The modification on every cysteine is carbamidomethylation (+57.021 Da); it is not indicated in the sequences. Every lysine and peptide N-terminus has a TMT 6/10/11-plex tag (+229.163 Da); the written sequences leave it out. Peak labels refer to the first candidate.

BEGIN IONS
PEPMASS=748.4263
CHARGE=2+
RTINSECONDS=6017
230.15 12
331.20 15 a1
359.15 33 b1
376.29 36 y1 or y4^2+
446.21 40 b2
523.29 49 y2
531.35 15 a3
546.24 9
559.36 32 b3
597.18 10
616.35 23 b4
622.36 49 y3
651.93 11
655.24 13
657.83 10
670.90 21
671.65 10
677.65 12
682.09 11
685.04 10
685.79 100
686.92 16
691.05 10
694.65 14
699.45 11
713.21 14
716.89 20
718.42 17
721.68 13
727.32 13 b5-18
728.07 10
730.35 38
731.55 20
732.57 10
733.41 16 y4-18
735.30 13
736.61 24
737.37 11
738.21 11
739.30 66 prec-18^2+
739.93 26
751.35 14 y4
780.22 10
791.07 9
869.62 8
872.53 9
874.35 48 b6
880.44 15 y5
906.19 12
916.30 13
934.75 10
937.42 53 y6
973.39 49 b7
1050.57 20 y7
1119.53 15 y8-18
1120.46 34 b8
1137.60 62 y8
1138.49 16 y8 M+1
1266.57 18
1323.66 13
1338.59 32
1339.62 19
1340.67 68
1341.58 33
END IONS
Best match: ESLGEEVFK
Certainty: confident
Molecular formula: C62[13C]8H112N12[15N]2O21 | Theoretical neutral mass: 1494.8336 Da | Precursor error: +3.0 ppm | Matched intensity: 48% | Cleavages seen: 8 of 8 | Protein match: Guanylate cyclase soluble subunit alpha-1 (GUCY1A1, Q02108) | Position in protein: 134-142 | Observed mass: 1494.838 Da

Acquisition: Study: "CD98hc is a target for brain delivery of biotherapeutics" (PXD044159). Source species: Homo sapiens. The peptides come from proteins digested with trypsin. Spectra from Orbitrap Fusion, fragmentation method CID. Fragment tolerance: 0.5 m/z.